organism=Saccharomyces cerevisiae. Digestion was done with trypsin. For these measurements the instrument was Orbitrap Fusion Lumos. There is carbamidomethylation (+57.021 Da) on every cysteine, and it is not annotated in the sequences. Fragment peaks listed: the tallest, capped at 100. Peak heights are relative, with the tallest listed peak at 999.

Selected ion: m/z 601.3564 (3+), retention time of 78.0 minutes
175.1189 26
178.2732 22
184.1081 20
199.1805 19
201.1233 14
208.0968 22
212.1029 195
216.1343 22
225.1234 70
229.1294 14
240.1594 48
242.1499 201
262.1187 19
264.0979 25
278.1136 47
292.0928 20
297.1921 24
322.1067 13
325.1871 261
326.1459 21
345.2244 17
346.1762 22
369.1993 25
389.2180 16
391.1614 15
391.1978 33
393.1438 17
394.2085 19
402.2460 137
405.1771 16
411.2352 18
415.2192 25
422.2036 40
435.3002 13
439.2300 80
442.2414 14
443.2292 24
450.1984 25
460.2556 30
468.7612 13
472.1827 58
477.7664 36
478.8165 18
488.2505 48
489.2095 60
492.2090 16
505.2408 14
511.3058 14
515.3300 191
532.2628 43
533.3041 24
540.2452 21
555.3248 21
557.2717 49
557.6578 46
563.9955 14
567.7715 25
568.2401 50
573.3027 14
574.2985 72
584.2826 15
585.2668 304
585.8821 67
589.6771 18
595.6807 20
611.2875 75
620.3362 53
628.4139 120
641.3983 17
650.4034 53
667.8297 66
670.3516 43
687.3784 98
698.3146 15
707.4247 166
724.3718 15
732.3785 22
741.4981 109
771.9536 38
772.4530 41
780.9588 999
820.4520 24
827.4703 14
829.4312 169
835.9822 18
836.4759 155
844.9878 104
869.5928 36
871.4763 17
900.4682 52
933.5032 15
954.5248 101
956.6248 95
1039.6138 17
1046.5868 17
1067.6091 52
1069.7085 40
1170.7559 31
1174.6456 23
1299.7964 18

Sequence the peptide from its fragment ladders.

The precursor ion (m/z 601.3564, charge 3+) has a neutral mass of 1801.047 Da.

In the y series, reading runs from the C-terminus and begins at water plus a proton (19.018):
y1 175.1189: +156.1011 = R
y3 345.2244: +170.1055 = perhaps A + V, or G + L/I (order unknown)
y4 402.2460: +57.0216 = G
y5 515.3300: +113.0840 = L/I
y6 628.4139: +113.0839 = L/I
y7 741.4981: +113.0842 = L/I
y8 869.5928: +128.0947 = K
y9 956.6248: +87.0320 = S
y10 1069.7085: +113.0837 = L/I
y11 1170.7559: +101.0474 = T
y12 1299.7964: +129.0405 = E
Spacing between the final y ion and MH+: 502.26 = an open gap

b series, N-terminal end first, starting from the mass of a proton (1.007):
b2 242.1499: +241.1426 = perhaps L/I + Q (order unknown)
b3 389.2180: +147.0681 = F
b(n) 1174.6456: +785.4276 = an open gap

Between the cleavages of b 389.2180 and y 1299.7964, by the precursor mass: 114.05 = N

What the steps support is [241.1426 Da]FNETLSKLLLG[170.1055 Da]R; they leave the rest open. L = Leu or Ile.

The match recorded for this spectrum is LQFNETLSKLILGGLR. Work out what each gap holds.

Gap 241.1426 -> LQ (241.143)
Gap 170.1055 -> GL (170.106)
Whole peptide: calculated 1801.046 Da, measured 1801.047.

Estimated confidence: almost certain, 99%
Interpreted peaks: 175.1189 y1, 201.1233 internal LS, 216.1343 internal SK, 225.1234 b2-17, 242.1499 b2, 262.1187 internal FN, 345.2244 y3, 389.2180 b3, 391.1614 internal FNE, 402.2460 y4, 435.3002 y8(2+), 478.8165 y9(2+), 492.2090 internal FNET, 515.3300 y5, 585.8821 y11(2+), 595.6807 p-17(3+), 628.4139 y6, 641.3983 y12-18(2+), 650.4034 y12(2+), 707.4247 y13(2+), 741.4981 y7, 771.9536 y14-18(2+), 772.4530 y14-17(2+), 780.9588 y14(2+), 835.9822 y15-18(2+), 836.4759 y15-17(2+), 844.9878 y15(2+), 869.5928 y8, 956.6248 y9, 1069.7085 y10, 1170.7559 y11, 1174.6456 b10, 1299.7964 y12